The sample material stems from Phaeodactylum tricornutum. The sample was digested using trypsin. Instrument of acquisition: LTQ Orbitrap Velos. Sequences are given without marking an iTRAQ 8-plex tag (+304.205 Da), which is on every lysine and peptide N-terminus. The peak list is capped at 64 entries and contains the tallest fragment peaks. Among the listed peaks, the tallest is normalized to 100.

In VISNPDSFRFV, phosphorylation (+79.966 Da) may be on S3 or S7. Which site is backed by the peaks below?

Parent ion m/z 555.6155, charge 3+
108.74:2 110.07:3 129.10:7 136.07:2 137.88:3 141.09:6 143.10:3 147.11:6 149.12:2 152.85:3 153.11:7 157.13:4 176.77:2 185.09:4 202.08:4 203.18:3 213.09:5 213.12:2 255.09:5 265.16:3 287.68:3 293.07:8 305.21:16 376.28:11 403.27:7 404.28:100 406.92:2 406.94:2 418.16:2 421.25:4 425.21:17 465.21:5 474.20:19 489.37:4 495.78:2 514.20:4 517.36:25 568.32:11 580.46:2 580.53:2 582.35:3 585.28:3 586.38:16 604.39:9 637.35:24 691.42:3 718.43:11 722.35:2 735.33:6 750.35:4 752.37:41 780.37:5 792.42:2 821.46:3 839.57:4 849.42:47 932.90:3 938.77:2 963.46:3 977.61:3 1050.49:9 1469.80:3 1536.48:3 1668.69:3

The modified site is S7, giving VISNPDS(ph)FRFV. Modification at S7 explains y7(2+) at 474.20, b3 at 604.39 and b4 at 718.43; modification at S3 does not.

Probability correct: 0.99
Labelled peaks: 185.09 is internal-PD-CO; 202.08 is internal-SN; 213.09 is internal-PD; 265.16 is y2; 376.28 is a1; 404.28 is b1; 421.25 is y3; 425.21 is y7-H3PO4(2+); 474.20 is y7(2+); 489.37 is a2; 517.36 is b2; 568.32 is y4; 586.38 is b3-H2O; 604.39 is b3; 637.35 is y5-H3PO4; 718.43 is b4; 735.33 is y5; 752.37 is y6-H3PO4; 849.42 is y7-H3PO4; 963.46 is y8-H3PO4; 1050.49 is y9-H3PO4